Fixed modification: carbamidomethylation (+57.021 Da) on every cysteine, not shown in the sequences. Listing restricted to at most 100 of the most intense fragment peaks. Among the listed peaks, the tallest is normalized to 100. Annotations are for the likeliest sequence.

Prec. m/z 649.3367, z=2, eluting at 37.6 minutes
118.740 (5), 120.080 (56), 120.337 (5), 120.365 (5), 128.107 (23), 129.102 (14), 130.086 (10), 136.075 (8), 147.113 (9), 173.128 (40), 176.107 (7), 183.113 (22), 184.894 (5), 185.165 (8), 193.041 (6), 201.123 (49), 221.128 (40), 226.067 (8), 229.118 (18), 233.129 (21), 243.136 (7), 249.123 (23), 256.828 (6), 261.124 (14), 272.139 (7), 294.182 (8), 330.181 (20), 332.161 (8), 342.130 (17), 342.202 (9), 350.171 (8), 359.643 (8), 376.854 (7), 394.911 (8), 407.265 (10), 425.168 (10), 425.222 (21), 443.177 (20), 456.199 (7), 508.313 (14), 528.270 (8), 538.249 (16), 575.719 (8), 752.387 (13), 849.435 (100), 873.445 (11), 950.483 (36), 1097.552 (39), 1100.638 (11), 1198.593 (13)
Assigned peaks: 147.113: y1 | 294.182: y2 | 407.265: y3 | 508.313: y4 | 752.387: y6 | 849.435: y7 | 425.222: y7^2+ | 950.483: y8 | 1097.552: y9 | 1198.593: y10 | 201.123: b2 | 129.102: y1-H2O | 130.086: y1-NH3 | 183.113: b2-H2O | 330.181: b3-H2O | 173.128: a2 | 221.128: internal TF-CO | 249.123: internal TF | 332.161: internal TFT-H2O | 342.130: internal PDE | 350.171: internal TFT | 443.177: internal TPDE | 120.080: imm. F
Sequence: VTFTPDETIFK
Match confidence: 99%
Next best: -
Precursor error: -1.0 ppm
Neutral mass: 1296.659 Da

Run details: Taxonomy: Flavobacterium johnsoniae UW101. The sample: strain: UW101; extract: SDS-PAGE gel bands, trypsin digest. The enzyme used for digestion was trypsin. Acquisition instrument: Orbitrap Fusion Lumos.